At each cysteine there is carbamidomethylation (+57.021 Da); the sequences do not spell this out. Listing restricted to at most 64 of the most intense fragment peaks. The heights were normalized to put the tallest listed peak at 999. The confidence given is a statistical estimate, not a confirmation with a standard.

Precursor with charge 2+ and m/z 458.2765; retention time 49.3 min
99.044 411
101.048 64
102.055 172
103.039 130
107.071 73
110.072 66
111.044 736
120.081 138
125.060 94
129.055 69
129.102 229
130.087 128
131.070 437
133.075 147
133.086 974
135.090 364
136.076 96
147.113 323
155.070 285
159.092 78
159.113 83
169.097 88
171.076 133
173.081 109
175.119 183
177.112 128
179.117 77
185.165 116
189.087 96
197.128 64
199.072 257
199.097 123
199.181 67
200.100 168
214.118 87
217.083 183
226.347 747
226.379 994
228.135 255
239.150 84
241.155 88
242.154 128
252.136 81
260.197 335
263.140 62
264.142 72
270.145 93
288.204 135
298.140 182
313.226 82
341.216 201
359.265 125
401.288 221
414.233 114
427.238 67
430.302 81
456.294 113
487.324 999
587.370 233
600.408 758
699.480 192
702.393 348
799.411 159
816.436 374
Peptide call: ESVLGAVLK
P(correct): 90%
Explained intensity: 32%
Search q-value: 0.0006
Precursor neutral mass: 914.538 Da
Order taken from the database: E1-S2
Fragment ions: 487.32 [y5], 600.41 [y6], 260.20 [y2], 147.11 [y1], 199.07 [b2-H2O], 228.14 [int(GAV)], 129.10 [y1-H2O], 341.22 [int(VLGA)], 699.48 [y7], 217.08 [b2], 298.14 [b3-H2O], 102.06 [a1], 130.09 [y1-NH3], 359.27 [y3], 189.09 [a2], 430.30 [y4]

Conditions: This one is from Homo sapiens. Sample details: strain: MCF7; material: cells; extract: pan-14-3-3 immunoprecipitation. Proteins were proteolysed with trypsin. For these measurements the instrument was Orbitrap Exploris 480 and fragmentation was done by HCD.